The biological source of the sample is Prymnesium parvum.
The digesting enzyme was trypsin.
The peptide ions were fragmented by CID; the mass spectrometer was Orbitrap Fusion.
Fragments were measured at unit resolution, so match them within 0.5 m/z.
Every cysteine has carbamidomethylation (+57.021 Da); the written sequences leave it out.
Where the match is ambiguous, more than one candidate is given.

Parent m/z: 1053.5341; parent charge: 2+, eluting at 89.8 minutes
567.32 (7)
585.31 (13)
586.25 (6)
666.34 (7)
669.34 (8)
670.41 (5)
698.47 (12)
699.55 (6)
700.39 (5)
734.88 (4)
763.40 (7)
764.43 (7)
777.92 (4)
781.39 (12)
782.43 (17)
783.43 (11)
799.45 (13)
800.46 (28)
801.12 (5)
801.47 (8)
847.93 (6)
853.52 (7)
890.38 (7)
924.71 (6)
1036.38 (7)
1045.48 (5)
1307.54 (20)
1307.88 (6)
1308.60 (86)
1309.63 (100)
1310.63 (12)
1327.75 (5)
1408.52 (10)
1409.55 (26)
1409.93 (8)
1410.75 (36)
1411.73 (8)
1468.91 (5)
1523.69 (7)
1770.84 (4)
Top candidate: TAIVEAITPEGTAADGSALYR
Chance of being right: 0.90
Theoretical neutral mass: 2105.0641 Da; Mass error: -4.9 ppm; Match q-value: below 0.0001; From protein: E1 ubiquitin-activating enzyme (AB1Y20_007179, A0AB34IWQ4)
Annotation:
666.34,y6
781.39,y7 +D
1307.54,y13
1408.52,y14 +T
585.31,b6
698.47,b7 +I
799.45,b8 +T
763.40,y7-H2O
567.32,b6-H2O
782.43,b8-NH3
586.25,b6 isotope
699.55,b7 isotope
783.43,b8-NH3 isotope